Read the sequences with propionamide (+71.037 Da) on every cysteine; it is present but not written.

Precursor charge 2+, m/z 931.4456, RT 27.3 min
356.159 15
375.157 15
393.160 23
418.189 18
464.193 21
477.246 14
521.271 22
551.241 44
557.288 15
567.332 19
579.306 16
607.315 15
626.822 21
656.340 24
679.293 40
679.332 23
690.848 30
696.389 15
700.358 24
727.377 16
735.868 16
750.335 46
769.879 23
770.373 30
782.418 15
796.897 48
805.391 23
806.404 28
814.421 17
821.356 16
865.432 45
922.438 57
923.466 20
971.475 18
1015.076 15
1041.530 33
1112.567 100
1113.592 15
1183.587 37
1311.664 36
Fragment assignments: 393.160 y4; 464.193 y5 +A; 551.241 y6 +S; 679.293 y7 +Q; 750.335 y8 +A; 821.356 y9 +A; 567.332 b5; 782.418 b7 +QS; 1041.530 b10 +STA; 521.271 b10++; 1112.567 b11 +A; 1183.587 b12 +A; 1311.664 b13 +Q; 656.340 b13++; 814.421 b17++; 375.157 y4-H2O; 477.246 b9-NH3++; 690.848 b14-H2O++; 769.879 b16-H2O++; 770.373 b16-NH3++; 805.391 b17-H2O++; 922.438 p-H2O++
Proposed sequence: LRAPEQSSTAAAQSASATD
Conf.: 0.99
Modified residues: none
Chemical formula: C74H124N24O32
Share of listed intensity explained: 64%
Cleavages seen: 9 of 18
Taxon: Homo sapiens
Stretches of unproven order: L1-E5, Q6-S7, S8-A10, S16-A17, T18-D19

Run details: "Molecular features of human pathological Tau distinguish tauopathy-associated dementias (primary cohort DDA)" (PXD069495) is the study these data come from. Material from Homo sapiens was analysed. Experimental condition: material: cerebral cortex; clinical group: chronic traumatic encephalopathy; extract: sarkosyl-insoluble fraction. Proteins were subjected to digestion with trypsin. Acquired on timsTOF Pro.